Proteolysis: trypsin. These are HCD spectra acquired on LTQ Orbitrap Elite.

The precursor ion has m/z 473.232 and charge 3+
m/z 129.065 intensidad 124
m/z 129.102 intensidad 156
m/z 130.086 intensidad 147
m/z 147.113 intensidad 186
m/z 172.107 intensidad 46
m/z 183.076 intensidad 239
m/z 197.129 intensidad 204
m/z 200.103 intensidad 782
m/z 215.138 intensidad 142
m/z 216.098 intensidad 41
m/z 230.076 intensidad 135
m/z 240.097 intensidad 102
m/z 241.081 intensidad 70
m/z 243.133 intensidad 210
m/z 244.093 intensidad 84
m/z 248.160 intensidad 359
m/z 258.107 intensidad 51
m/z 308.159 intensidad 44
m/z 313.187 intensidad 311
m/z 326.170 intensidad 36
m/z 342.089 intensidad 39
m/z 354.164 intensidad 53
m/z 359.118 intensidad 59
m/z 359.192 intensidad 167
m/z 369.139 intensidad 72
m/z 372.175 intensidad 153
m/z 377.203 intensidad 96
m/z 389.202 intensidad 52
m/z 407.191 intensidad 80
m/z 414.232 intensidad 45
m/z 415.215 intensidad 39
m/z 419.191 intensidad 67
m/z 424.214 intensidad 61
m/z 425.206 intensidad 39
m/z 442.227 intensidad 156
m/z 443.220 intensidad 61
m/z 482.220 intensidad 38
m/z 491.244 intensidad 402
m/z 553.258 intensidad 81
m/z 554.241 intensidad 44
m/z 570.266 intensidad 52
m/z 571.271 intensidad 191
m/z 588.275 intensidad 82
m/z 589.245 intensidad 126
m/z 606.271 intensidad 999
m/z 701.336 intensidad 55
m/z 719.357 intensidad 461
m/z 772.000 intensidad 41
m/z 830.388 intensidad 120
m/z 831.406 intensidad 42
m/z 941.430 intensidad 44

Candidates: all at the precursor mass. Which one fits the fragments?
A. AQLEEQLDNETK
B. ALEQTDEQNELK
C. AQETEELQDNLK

The answer is A, AQLEEQLDNETK. Matched b and y ions: 12 for A, 2 for B and 2 for C.

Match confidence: very high
Fragment ions: 129.102 = y1-H2O; 130.086 = y1-NH3; 147.113 = y1; 172.107 = a2; 183.076 = b2-NH3; 200.103 = b2; 215.138 = internal LE-CO; 216.098 = internal NE-CO; 230.076 = internal DN; 240.097 = internal EQ-H2O; 243.133 = internal LE; 244.093 = internal NE; 248.160 = y2; 258.107 = internal EQ; 313.187 = b3; 354.164 = internal LEE-H2O; 359.118 = internal DNE; 359.192 = y3-H2O; 372.175 = internal LEE; 377.203 = y3; 414.232 = a4; 424.214 = y7++; 425.206 = b4-NH3; 442.227 = b4; 491.244 = y4; 553.258 = y9++; 554.241 = b5-NH3; 571.271 = b5; 589.245 = y5-NH3; 606.271 = y5; 719.357 = y6; 830.388 = y7-NH3